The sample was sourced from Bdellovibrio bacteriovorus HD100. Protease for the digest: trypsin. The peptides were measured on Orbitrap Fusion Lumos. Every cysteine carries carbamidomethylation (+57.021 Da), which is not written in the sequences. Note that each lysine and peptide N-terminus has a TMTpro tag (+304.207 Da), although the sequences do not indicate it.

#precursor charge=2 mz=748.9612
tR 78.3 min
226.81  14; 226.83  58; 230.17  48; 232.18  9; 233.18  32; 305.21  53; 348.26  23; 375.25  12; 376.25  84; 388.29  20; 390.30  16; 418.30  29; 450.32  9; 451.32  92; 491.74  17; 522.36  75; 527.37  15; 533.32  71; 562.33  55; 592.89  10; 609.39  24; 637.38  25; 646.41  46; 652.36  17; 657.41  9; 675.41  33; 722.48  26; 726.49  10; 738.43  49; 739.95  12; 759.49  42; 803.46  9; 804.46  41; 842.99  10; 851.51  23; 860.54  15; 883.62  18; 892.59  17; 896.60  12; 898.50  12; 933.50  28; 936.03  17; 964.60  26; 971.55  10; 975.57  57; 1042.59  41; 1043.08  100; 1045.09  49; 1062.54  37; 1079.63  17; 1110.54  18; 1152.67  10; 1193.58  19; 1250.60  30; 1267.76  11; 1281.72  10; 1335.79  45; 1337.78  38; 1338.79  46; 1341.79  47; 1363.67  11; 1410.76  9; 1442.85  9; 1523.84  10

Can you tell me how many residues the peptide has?
It has 8 residues.

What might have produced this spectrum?
LDLLTDAK [0.99]

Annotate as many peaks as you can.
305.21: intact tag
390.30: a1
418.30: b1
451.32: y1
522.36: y2
533.32: b2
637.38: y3
646.41: b3
738.43: y4
739.95: precursor-H2O++
759.49: b4
851.51: y5
860.54: b5
964.60: y6
975.57: b6
1079.63: y7
Probably mixed in: AWLEEEMGIKK [z=3] - b2 562.33, b3 675.41, b4 804.46, y2 883.62, b5 933.50, b6 1062.54, b7 1193.58, b8 1250.60, y7 1442.85